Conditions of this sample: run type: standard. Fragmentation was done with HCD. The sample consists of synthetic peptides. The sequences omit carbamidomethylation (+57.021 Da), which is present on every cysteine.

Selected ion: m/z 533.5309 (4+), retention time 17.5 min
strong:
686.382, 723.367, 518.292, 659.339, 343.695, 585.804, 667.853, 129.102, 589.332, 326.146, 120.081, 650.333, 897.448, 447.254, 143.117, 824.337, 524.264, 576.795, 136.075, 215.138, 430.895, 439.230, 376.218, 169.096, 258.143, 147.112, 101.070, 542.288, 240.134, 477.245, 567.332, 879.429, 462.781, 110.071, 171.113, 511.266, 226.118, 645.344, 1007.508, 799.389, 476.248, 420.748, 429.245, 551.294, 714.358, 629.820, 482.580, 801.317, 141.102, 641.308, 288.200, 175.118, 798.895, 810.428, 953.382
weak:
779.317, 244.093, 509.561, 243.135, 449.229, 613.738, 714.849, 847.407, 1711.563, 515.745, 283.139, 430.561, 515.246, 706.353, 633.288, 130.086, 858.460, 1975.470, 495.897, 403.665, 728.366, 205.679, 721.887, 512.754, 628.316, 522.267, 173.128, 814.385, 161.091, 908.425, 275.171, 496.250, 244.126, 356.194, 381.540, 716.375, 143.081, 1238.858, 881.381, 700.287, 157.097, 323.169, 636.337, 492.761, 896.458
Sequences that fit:
  TSHIGKPHPQSFQPAAATQK [confident]
Modifications: none | Chemical formula: C94H147N29O28 | Share of listed intensity explained: 58% | Backbone bonds with an ion: 14 of 19
Ions assigned: y1 at 147.112, y2 at 275.171, y3 at 376.218, y4 at 447.254, y5 at 518.292, y6 at 589.332, y7 at 686.382, y7 2+ at 343.695, b3 at 326.146, b4 at 439.230, b5 at 496.250, b8 at 858.460, b10 2+ at 542.288, b11 2+ at 585.804, b12 2+ at 659.339, b13 2+ at 723.367, b13 3+ at 482.580, y1-H2O at 129.102, y1-NH3 at 130.086, y2-NH3 at 258.143, y4-H2O at 429.245, b11-H2O 2+ at 576.795, b12-H2O 2+ at 650.333, b13-H2O 2+ at 714.358, b13-NH3 2+ at 714.849, b15-NH3 2+ at 798.895, a2 at 161.091, int PA-CO at 141.102, int AA at 143.081, int IG-CO at 143.117, int PA at 169.096, int IG at 171.113, int PQ at 226.118, int PAA at 240.134, Imm-Q at 101.070, Imm-H at 110.071, Imm-F at 120.081